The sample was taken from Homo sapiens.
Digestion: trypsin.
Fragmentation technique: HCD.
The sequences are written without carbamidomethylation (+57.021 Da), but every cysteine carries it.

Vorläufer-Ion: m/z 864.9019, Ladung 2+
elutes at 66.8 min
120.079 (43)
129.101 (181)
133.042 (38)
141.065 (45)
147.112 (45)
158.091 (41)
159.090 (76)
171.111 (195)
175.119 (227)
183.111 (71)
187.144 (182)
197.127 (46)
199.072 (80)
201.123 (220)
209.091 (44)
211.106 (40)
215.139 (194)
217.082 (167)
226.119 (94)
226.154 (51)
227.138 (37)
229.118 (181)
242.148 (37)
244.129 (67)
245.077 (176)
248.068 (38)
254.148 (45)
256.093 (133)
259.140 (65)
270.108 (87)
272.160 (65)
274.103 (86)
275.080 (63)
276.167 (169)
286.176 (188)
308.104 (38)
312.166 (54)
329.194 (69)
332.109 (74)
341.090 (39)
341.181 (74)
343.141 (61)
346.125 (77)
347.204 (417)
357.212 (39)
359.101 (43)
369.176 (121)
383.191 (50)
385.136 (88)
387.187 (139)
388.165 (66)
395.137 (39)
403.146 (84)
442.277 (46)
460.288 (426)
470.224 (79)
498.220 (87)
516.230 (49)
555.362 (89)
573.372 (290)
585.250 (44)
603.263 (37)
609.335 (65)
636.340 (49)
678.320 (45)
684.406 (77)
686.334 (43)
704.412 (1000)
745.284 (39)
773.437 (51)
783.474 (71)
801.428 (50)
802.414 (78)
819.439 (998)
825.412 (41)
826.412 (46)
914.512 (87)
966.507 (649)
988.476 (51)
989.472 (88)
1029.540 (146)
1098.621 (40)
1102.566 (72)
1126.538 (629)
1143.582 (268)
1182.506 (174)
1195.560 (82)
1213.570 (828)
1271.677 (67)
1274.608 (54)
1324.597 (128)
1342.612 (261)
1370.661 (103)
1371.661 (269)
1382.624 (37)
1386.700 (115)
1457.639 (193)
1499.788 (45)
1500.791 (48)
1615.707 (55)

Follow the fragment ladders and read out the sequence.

Precursor neutral mass is 1727.789 Da (m/z 864.9019, charge state 2+).

y ions read from the C-terminal end; the starting point is water plus a proton (19.018):
y1 175.119: +156.101 = R
y2 276.167: +101.048 = T
y3 347.204: +71.037 = A
y4 460.288: +113.084 = L/I
y5 573.372: +113.084 = L/I
y6 704.412: +131.040 = M
y7 819.439: +115.027 = a gap consistent with D
y8 966.507: +147.068 = F
y9 1126.538: +160.031 = C(+57.02)
y10 1213.570: +87.032 = S
y11 1342.612: +129.042 = E
y12 1457.639: +115.027 = D
y14 1615.707: +158.068 = perhaps A + S, or G + T (order unknown)
MH+ exceeds the last y ion by 113.09, corresponding to L/I

Reading from the N-terminal end, the b series starts at a proton (1.007):
b2 171.111: +170.104 = perhaps A + V, or G + L/I (order unknown)
b3 272.160: +101.049 = T
b4 387.187: +115.027 = D
b5 516.230: +129.043 = E
b6 603.263: +87.033 = S

The complement of y 1615.707 lies 57.01 from b 171.111: G

Reading, N- to C-terminus: LGTDESCF(115.027 Da)MLLATR (unresolved stretches are given as masses). Read L as L or I.

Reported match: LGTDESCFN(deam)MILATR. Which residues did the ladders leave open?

115.027 = N(deam) (calculated 115.027)
Its calculated mass is 1727.786 Da, and the precursor gives 1727.789.

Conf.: confident, 99%
Annotation:
704.412	y6
819.439	y7
1213.570	y10
966.507	y8
1126.538	y9
460.288	y4
347.204	y3
573.372	y5
1342.612	y11
175.119	y1
171.111	b2
1457.639	y12
286.176	int(LAT)
245.077	int(DE)
276.167	y2
217.082	int(TD)
387.187	b4
256.093	int(GTD-H2O)
1324.597	y11-H2O
369.176	b4-H2O
555.362	y5-H2O
498.220	b5-H2O
274.103	int(GTD)
403.146	int(GTDE)
1195.560	y10-H2O
199.072	int(TD-H2O)
802.414	y7-NH3
346.125	int(TDE)
332.109	int(DES)
329.194	y3-H2O
259.140	y2-NH3
272.160	b3
1615.707	y14
801.428	y7-H2O
516.230	b5
442.277	y4-H2O
254.148	b3-H2O
585.250	b6-H2O
120.079	imm(F)
158.091	y1-NH3
395.137	int(SCF)
745.284	b7-H2O
248.068	int(SC)
133.042	imm(C(cam))
308.104	int(CF)
603.263	b6